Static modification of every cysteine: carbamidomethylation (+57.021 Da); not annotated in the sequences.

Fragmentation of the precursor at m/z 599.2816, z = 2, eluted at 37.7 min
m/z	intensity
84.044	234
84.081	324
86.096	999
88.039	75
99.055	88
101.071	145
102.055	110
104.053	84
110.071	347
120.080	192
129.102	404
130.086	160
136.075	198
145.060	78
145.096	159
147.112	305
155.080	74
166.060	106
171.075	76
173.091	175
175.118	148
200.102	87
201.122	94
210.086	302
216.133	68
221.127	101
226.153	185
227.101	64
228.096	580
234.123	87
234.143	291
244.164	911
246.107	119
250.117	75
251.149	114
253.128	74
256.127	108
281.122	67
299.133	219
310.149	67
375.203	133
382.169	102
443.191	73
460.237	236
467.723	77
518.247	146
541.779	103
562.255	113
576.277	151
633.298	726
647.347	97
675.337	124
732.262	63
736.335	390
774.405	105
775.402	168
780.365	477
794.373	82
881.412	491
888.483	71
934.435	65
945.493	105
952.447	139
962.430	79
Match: GSTATFGGGSMPK
Est. probability: 99%
PTMs: none
Elemental formula: C50H80N14O18S
Monoisotopic mass: 1196.5496 Da
Explained intensity: 53%
Backbone bonds with an ion: 9 of 12
Source protein: Protein disulfide-isomerase A6 (PDIA6, A0A671WDS1)
Location: 398-410
Protein's organism: Sparus aurata
Explained peaks:
84.081  K-NH3 immonium
104.053  M immonium
120.080  F immonium
129.102  y1-H2O
130.086  y1-NH3
145.060  b2
145.096  int(TA-CO)
147.112  y1
155.080  int(TA-H2O)
173.091  int(TA)
226.153  y2-H2O
228.096  b3-H2O
244.164  y2
246.107  b3
299.133  b4-H2O
375.203  y3
382.169  y8-NH3++
467.723  y10-H2O++
518.247  y11-H2O++
562.255  y12-NH3++
576.277  y6
633.298  y7
780.365  y8
881.412  y9
934.435  y10-H2O
952.447  y10

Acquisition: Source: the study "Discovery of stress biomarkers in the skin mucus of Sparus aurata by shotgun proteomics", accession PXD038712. The sample derives from Sparus aurata. Sample details: material: skin mucus; treatment: hypoxia. The peptides come from proteins digested with trypsin. Instrument for these spectra: Q Exactive.